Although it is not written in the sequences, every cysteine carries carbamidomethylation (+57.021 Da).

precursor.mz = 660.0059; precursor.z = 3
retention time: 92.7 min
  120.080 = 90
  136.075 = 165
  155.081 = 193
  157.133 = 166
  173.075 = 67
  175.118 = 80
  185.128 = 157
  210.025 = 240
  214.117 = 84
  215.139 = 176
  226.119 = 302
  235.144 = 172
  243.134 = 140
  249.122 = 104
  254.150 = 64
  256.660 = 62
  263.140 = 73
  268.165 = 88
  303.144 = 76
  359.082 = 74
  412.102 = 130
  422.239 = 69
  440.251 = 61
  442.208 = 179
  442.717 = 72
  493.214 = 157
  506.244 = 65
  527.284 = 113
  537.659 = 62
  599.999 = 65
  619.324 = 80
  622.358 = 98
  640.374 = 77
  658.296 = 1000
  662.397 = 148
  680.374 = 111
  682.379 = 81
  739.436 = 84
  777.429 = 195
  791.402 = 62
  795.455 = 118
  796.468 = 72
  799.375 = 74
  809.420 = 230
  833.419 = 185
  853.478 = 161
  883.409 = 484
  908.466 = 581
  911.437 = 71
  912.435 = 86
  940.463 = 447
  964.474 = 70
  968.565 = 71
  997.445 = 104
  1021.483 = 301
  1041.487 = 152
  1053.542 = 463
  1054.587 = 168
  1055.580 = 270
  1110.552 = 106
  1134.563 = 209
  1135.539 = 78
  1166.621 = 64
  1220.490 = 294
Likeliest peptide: IEPGVSVSLVNPQPSNGHF 90%
Modified residues: none
Chemical formula: C88H136N24O28
Calculated mass: 1976.9956 Da
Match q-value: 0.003
Protein: Leucine--tRNA ligase, cytoplasmic (LARS1, Q9P2J5)
Location: 1063-1081
Taxon: Homo sapiens
Peptide ends: one end was not made by the enzyme
Identified fragments:
ion	m/z
F immonium	120.080
a2	215.139
b2	243.134
PGV internal	254.150
y2	303.144
PGVSV internal	440.251
y8++	442.208
PSNGH internal	493.214
PGVSVS internal	527.284
y6	658.296
b7	682.379
y15++	791.402
y8	883.409
y9	997.445

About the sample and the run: Origin (species): Homo sapiens. Experimental condition: strain: HEK293T; material: cells; genotype: overexpression of FLAG-tagged LARS; extract: anti-FLAG affinity purification, in-gel digest of LARS band. Enzyme: trypsin. Data acquired on Orbitrap Eclipse.